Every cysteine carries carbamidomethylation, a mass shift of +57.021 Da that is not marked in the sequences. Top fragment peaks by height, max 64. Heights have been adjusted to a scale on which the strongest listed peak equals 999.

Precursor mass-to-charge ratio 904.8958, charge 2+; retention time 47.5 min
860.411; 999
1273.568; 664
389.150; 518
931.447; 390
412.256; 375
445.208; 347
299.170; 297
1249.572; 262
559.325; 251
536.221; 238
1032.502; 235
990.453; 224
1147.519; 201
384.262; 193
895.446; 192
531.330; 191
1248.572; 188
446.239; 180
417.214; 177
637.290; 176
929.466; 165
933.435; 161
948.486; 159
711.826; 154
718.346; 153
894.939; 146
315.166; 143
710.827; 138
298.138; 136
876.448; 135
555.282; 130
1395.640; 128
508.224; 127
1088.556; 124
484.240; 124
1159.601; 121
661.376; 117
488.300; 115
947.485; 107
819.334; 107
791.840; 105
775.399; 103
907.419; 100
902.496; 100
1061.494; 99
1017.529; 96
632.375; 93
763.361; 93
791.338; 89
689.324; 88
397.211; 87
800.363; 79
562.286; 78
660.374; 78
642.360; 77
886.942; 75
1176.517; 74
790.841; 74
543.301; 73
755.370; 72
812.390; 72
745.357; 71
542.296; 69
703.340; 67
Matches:
#1 IDCFPDAGSQYASYSK: 0.99
Formula: C79H113N19O28S | Monoisotopic mass: 1807.7723 Da | Precursor error: +2.6 ppm | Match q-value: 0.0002 | Observed mass: 1807.777 Da | Residues the ladder does not order: I1-D2, S9-Q10, Y14-K16
Annotated peaks: y12 = 1273.57, b3 = 389.15, b4 = 536.22, y9 = 990.45, y12(2+) = 637.29, y8 = 933.44, y6 = 718.35, y13(2+) = 710.83, y5 = 555.28, a4 = 508.22, y4 = 484.24, b7 = 819.33, y10 = 1061.49, a7 = 791.34, y3 = 397.21, y11 = 1176.52, y14(2+) = 790.84
Looks chimeric with: SQVFSTAADGQTQVEIK [z=2] - b3 = 315.17, y8 = 902.50, b9 = 907.42, y9 = 1017.53, y10 = 1088.56, y11 = 1159.60

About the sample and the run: Sample organism: Adineta vaga. Sample conditions: material: whole animal soluble protein extract. Enzymatic digestion was performed using trypsin. The mass spectrometer used for acquisition was timsTOF Pro.